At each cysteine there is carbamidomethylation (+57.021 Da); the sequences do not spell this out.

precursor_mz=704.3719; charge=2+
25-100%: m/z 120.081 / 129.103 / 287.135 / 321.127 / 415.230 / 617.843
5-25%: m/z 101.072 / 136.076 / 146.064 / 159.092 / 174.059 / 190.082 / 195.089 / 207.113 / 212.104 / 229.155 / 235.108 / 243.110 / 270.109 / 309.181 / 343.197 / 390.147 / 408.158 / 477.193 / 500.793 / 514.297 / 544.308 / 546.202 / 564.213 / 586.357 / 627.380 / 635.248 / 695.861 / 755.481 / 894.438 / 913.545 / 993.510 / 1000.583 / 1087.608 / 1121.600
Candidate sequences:
* (+42.01)-MFSSSAKIVKPNG - 99%
Formula: C62H102N16O19S
Precursor mass error: +4.6 ppm
Matched intensity: 77%
Cleavages seen: 10 of 12
Source protein: Small ribosomal subunit protein eS7 (RPS7, P62081)
Location: 1-13
Observed mass: 1406.729 Da
Peak assignments: 190.082 is y(2), 287.135 is y(3), 415.230 is y(4), 514.297 is y(5), 627.380 is y(6), 755.481 is y(7), 913.545 is y(9), 1000.583 is y(10), 500.793 is y(10)^2+, 1087.608 is y(11), 544.308 is y(11)^2+, 617.843 is y(12)^2+, 174.059 is b(1), 321.127 is b(2), 408.158 is b(3), 894.438 is b(8), 993.510 is b(9), 1121.600 is b(10), 270.109 is y(3)-17, 390.147 is b(3)-18, 564.213 is b(5)-18, 635.248 is b(6)-18, 146.064 is a(1), 695.861 is precursor-17^2+, 207.113 is int(FS-28), 212.104 is int(PN), 235.108 is int(FS), 120.081 is imm. F

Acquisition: Species of origin: Homo sapiens. The sample: material: glioblastoma cell line cells. Fragmented by HCD.